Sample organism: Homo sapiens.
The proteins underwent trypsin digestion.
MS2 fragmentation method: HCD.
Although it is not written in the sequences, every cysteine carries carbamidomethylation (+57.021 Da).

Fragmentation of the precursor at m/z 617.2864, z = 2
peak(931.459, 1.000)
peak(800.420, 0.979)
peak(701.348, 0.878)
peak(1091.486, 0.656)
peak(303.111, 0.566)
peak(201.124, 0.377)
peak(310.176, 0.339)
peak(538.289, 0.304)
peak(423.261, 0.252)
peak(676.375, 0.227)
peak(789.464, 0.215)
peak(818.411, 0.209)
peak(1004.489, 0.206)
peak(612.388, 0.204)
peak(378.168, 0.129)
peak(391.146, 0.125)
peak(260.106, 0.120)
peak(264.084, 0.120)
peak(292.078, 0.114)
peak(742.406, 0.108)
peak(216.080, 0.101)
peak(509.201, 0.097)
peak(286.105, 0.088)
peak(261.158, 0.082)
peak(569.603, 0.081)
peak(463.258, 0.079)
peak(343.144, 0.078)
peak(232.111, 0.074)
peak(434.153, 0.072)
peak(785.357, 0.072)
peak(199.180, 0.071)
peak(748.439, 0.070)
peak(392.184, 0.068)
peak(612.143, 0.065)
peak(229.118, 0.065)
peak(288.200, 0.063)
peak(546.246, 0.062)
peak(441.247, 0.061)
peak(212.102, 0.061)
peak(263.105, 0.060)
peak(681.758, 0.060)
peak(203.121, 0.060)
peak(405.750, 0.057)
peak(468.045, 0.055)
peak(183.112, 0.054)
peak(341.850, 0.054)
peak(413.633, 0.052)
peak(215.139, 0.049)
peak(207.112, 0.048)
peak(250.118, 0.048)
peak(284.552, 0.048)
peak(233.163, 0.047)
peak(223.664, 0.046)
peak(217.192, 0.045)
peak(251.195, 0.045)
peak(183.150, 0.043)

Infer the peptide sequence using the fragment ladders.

The uncharged mass of the precursor at m/z 617.2864 (2+) is 1232.558 Da.

For the y series, read from the C-terminus and start from water plus a proton (19.018):
y2 310.176: +291.158 = a gap that could be K + Y
y3 423.261: +113.085 = L/I
y4 538.289: +115.028 = D
y5 701.348: +163.059 = Y
y6 800.420: +99.072 = V
y7 931.459: +131.039 = M
y8 1091.486: +160.027 = C(+57.02)
Spacing between the final y ion and MH+: 142.08 = a mass that would fit A + A

b series from the N-terminal end, starting value H+ (1.007):
b? 303.111: +302.104 = an unassigned stretch
b? 434.153: +131.042 = M

So far the sequence reads {142.08}CMVYDL{291.158}, with masses in place of the unread parts. Leu and Ile weigh the same, so both are written L.

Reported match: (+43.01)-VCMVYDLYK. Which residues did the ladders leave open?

142.08: (+43.01)-V, 142.074 by calculation
291.158: YK, 291.158 by calculation
Total: 1232.557 Da calculated, 1232.558 Da from the precursor.

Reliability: 99%
Interpreted peaks: DL-28 internal 201.12, DL internal 229.12, CM-28 internal 264.08, CM internal 292.08, b2 303.11, y2 310.18, VYD internal 378.17, CMV internal 391.15, YDL internal 392.18, y3 423.26, b3 434.15, y4 538.29, y8^2 546.25, y5 701.35, y6 800.42, y7 931.46, y8 1091.49